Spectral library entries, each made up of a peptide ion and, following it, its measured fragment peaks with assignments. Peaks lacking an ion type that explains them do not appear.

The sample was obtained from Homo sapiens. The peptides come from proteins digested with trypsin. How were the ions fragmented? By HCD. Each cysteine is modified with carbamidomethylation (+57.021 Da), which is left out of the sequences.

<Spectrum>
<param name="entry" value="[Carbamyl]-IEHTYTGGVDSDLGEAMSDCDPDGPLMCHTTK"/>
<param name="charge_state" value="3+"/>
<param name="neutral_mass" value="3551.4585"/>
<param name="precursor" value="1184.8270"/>
<MZ>110.071 129.102 130.086 147.113 248.160 349.208 395.204 423.199 486.268 524.246 628.791 646.297 669.299 687.309 770.349 777.337 788.358 845.382 902.401 987.478 1001.468 1044.496 1116.494 1159.524 1256.576 1318.556 1431.646</MZ>
<rel_int>34 24 12 18 23 24 11 42 26 52 24 49 22 26 13 37 38 11 26 25 46 93 17 15 100 19 11</rel_int>
<assignment>"imm. H" "a1" "y1-NH3" "y1" "y2" "y3" "a3" "b3" "y4" "b4" "y11++" "y5" "b5-H2O" "b5" "b6-H2O" "y6" "b6" "b7" "b8" "y8" "b9" "y9" "b10" "y10" "y11" "b12" "b13"</assignment>
</Spectrum>
Est. probability: 99%